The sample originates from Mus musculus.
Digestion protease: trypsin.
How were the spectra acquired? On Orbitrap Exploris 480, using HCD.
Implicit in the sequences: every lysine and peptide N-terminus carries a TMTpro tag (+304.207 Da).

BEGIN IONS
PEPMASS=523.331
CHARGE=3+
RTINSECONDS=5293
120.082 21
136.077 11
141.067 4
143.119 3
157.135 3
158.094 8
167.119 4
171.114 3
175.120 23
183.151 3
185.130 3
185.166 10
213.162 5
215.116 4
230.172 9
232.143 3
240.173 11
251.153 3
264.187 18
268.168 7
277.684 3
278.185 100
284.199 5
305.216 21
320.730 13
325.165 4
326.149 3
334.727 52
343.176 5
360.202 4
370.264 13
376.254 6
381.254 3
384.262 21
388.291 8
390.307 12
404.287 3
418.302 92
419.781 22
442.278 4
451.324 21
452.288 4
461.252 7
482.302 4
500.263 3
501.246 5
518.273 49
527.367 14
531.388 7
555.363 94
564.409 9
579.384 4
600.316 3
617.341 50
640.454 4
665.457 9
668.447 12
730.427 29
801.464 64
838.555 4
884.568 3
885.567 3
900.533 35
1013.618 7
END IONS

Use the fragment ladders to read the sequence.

With m/z 523.331 and charge 3+, the precursor has a neutral mass of 1566.971 Da.

From a start of water plus a proton (19.018), the y ions read from the C-terminal end:
y1 175.120: +156.102 = R
y2 232.143: +57.023 = G
y3 360.202: +128.059 = Q
y4 461.252: +101.050 = T
y5 518.273: +57.021 = G
y6 617.341: +99.068 = V
y7 730.427: +113.086 = L/I
y8 801.464: +71.037 = A
y9 900.533: +99.069 = V
y10 1013.618: +113.085 = L/I
Last y -> MH+ (whole peptide): 554.36 = possibly H + L/I, after taking off the terminal +304.21

The b series goes from the N-terminus, and its starting value is a proton (1.007):
b1 418.302: +417.295 = L/I with the terminal +304.21
b2 555.363: +137.061 = H
b3 668.447: +113.084 = L/I
b5 838.555: +170.108 = possibly A + V, or G + L/I

LHLVALVGTQGR, calculated mass 1566.953 Da, is the peptide that was matched. Note that the steps do not separate L from I.

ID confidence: near certain
Interpreted peaks: 143.119 internal VA-CO, 157.135 internal AL-CO, 158.094 y1-NH3, 171.114 internal VA, 175.120 y1, 185.130 internal AL, 185.166 internal LV-CO, 213.162 internal LV, 215.116 y2-NH3, 232.143 y2, 251.153 internal HL, 278.185 b2²⁺, 284.199 internal LVA, 305.216 intact tag, 334.727 b3²⁺, 343.176 y3-NH3, 360.202 y3, 384.262 b4²⁺, 390.307 a1, 418.302 b1, 419.781 b5²⁺, 461.252 y4, 500.263 y5-H2O, 501.246 y5-NH3, 518.273 y5, 527.367 a2, 555.363 b2, 600.316 y6-NH3, 617.341 y6, 640.454 a3, 668.447 b3, 730.427 y7, 801.464 y8, 838.555 b5, 900.533 y9, 1013.618 y10